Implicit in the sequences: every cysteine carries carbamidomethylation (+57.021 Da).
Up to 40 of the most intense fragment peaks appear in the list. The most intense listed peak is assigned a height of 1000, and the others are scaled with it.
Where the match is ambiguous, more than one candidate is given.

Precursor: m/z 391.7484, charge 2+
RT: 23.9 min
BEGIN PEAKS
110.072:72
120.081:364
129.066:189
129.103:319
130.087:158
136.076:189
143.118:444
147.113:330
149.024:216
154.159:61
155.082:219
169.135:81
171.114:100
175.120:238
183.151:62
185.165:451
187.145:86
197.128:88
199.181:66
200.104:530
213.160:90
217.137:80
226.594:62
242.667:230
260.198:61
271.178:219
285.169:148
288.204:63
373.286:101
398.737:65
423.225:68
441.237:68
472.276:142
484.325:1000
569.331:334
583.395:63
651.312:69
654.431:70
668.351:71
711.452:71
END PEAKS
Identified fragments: {"y4": 484.325, "b3": 200.104, "y1": 175.120, "y4++": 242.667, "y2-NH3": 271.178, "b2": 129.066, "y7": 711.452, "y6": 654.431, "y5": 583.395, "y2": 288.204}
First choice: AGAVPVLR
ID confidence: near certain
PTMs: none; Explained intensity: 36%; Bonds covered: 6 of 7; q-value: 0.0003; Neutral mass: 781.482 Da

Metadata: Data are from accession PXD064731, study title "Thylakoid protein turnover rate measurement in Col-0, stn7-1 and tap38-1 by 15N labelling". The specimen is from Arabidopsis thaliana. Sample details: strain: Col-0; genotype: wild type; treatment: 15N metabolic labelling. Enzymatic digestion was performed using trypsin. The fragmentation method was HCD, and the measurements were made on Orbitrap Exploris 240.